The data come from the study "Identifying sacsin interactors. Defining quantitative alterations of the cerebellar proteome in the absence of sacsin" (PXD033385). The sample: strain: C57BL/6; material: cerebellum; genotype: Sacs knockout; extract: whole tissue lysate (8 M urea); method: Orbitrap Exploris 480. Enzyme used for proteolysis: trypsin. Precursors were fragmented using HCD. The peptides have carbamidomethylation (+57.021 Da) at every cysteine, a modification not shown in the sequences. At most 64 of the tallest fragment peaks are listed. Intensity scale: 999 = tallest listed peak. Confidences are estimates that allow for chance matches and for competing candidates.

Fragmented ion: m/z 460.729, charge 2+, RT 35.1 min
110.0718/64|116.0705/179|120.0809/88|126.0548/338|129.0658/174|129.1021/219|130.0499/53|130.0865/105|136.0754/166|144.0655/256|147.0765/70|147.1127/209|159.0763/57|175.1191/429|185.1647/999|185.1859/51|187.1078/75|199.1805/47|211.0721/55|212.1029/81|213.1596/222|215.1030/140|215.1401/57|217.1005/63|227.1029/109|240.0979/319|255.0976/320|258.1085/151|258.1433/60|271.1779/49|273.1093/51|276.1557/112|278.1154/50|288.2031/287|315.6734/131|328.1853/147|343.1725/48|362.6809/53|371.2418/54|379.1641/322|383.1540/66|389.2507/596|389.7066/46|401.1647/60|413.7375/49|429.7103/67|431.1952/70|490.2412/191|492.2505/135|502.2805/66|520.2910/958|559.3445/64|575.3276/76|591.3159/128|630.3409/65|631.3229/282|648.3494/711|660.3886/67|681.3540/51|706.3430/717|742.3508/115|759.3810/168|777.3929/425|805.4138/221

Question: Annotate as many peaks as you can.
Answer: 520.2910 y4, 648.3494 y5, 389.2507 y3, 175.1191 y1, 777.3929 y6, 255.0976 b2-H2O, 240.0979 int. EQ-H2O, 288.2031 y2, 631.3229 y5-NH3, 144.0655 b1, 116.0705 a1, 759.3810 y6-H2O, 258.1085 int. EQ, 315.6734 y5-H2O^2, 502.2805 y4-H2O, 383.1540 b3-H2O, 630.3409 y5-H2O, 401.1647 b3, 215.1401 int. TL, 371.2418 y3-H2O, 273.1093 b2, 271.1779 y2-NH3

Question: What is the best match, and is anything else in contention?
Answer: (ac)-TEQMTLR
Posterior probability: 99%
Next best: -

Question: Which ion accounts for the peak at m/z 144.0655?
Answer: For m/z 144.0655, the assignment is b1: the first residue (T), charge 1+.

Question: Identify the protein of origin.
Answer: Small ribosomal subunit protein RACK1 (RACK1, P63244, Homo sapiens), residues 2 to 8.